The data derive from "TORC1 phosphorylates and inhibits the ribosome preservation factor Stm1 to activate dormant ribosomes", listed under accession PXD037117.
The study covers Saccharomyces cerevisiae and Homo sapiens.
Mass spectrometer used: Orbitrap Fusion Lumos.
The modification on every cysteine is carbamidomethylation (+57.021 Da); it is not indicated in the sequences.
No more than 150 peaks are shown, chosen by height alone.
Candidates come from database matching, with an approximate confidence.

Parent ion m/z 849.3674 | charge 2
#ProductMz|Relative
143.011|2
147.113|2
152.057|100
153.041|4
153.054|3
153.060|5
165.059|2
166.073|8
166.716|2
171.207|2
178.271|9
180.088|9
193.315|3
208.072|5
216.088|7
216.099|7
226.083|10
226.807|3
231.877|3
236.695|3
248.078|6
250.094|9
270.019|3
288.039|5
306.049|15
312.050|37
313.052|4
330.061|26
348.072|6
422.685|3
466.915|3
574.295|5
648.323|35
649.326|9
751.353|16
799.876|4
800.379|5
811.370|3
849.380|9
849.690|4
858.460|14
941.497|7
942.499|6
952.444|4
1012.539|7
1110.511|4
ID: not identified